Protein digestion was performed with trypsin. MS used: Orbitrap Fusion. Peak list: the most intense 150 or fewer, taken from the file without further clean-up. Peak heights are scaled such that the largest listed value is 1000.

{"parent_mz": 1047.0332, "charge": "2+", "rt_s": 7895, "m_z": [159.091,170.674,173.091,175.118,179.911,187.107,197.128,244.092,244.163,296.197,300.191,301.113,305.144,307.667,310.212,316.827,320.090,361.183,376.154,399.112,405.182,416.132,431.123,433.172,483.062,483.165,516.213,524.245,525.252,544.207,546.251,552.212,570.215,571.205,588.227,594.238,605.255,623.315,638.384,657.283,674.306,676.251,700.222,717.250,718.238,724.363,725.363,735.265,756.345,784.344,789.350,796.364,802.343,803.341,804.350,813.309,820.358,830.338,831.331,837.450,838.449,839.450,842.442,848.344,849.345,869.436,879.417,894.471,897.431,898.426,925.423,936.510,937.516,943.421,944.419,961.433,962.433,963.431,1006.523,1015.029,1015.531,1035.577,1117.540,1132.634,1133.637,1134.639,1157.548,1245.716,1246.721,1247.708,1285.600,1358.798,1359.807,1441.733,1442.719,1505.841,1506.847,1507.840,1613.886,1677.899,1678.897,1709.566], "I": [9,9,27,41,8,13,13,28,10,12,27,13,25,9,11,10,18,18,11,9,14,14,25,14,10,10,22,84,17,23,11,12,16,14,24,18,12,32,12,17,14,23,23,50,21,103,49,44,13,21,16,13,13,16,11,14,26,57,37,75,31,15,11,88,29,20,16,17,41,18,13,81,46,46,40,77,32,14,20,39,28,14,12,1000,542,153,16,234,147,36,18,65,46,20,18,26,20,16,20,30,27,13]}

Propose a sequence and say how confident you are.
{"TADQGDM(ox)IIPVVITVYADR": 0.99}

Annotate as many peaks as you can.
mz,ion
173.091,b2+
175.118,y1+
197.128,internal PV
244.092,internal DQ
296.197,internal PVV
301.113,internal DQG
310.212,internal IPV
320.090,internal GDM(ox)
361.183,y3+
376.154,internal DM(ox)I
433.172,internal GDM(ox)I
524.245,y4+
525.252,y4+ 13C
570.215,b6-H2O+
571.205,b6-NH3+
588.227,b6+
623.315,y5+
717.250,b7-H2O+
718.238,b7-NH3+
724.363,y6+
725.363,y6+ 13C
735.265,b7+
784.344,b8-CH4SO+
830.338,b8-H2O+
837.450,y7+
838.449,y7+ 13C
839.450,y7+ 13C2
848.344,b8+
849.345,b8+ 13C
894.471,y16-H2O++
897.431,b9-CH4SO+
936.510,y8+
937.516,y8+ 13C
943.421,b9-H2O+
944.419,b9-H2O+ 13C
961.433,b9+
962.433,b9+ 13C
963.431,b9+ 13C2
1015.029,p-CH4SO++
1015.531,p-CH4SO++ 13C
1035.577,y9+
1132.634,y10+
1133.637,y10+ 13C
1134.639,y10+ 13C2
1157.548,b11+
1245.716,y11+
1246.721,y11+ 13C
1358.798,y12+
1359.807,y12+ 13C
1505.841,y13+
1506.847,y13+ 13C
1507.840,y13+ 13C2
1613.886,y15-CH4SO+
1677.899,y15+
1678.897,y15+ 13C

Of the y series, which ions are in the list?
y1, y3, y4, y5, y6, y7, y8, y9, y10, y11, y12, y13 and y15.